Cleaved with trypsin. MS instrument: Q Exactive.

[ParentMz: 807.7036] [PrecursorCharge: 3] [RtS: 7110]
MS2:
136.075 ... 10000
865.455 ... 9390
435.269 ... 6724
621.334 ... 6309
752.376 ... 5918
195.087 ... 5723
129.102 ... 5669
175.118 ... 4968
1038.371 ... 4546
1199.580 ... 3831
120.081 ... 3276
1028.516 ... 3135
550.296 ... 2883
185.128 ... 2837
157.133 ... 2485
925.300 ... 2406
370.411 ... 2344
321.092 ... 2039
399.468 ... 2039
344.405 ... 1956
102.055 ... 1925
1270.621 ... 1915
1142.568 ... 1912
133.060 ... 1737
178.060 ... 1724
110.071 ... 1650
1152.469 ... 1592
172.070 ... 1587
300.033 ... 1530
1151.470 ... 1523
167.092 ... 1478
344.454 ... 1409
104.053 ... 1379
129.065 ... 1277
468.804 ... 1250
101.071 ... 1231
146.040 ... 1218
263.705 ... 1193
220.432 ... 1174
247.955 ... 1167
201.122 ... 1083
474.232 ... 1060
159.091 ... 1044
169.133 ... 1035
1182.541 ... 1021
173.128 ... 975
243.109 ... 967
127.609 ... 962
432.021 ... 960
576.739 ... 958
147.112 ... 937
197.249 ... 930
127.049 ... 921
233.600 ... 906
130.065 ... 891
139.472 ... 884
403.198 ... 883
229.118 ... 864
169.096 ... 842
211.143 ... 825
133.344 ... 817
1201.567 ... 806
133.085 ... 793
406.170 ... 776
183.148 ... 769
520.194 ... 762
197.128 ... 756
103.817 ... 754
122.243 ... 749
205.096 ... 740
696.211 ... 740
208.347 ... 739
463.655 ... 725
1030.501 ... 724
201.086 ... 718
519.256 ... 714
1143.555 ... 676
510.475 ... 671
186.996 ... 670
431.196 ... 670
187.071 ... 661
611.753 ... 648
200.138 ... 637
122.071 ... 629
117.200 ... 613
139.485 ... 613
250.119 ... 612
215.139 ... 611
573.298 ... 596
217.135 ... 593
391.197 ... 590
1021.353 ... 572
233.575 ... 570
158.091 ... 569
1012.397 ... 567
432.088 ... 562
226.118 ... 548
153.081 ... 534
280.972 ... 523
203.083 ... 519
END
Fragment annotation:
* 101.071 = int AG-CO
* 104.053 = immonium M
* 110.071 = immonium H
* 120.081 = immonium F
* 129.065 = int AG
* 136.075 = immonium Y
* 153.081 = y2-NH3++
* 157.133 = int AL-CO
* 158.091 = y1-NH3
* 167.092 = a2
* 172.070 = int GN
* 173.128 = int SL-CO
* 175.118 = y1
* 185.128 = int AL
* 187.071 = int AD
* 195.087 = b2
* 201.122 = int SL
* 203.083 = int MA
* 229.118 = int DL
* 243.109 = int AGN
* 391.197 = int NYL
* 406.170 = int AGNY
* 431.196 = int LMAD
* 435.269 = y3
* 550.296 = y4
* 611.753 = b11++
* 621.334 = y5
* 752.376 = y6
* 865.455 = y7
* 925.300 = b8
* 1021.353 = b9-NH3
* 1028.516 = y8
* 1038.371 = b9
* 1142.568 = y9
* 1151.470 = b10
* 1152.469 = b10 isotope
* 1182.541 = y20++
* 1199.580 = y10
* 1270.621 = y11
Possible peptides: {"GHNYSLEALLAGNYLMADLFR + an iron(III) ion in place of three protons (+52.911 Da) (site open)": "90%"}
Protein match: Phosphatidylserine decarboxylase proenzyme (psd, P0A8K3)
Position in protein: 109-129
Precursor neutral mass: 2420.089 Da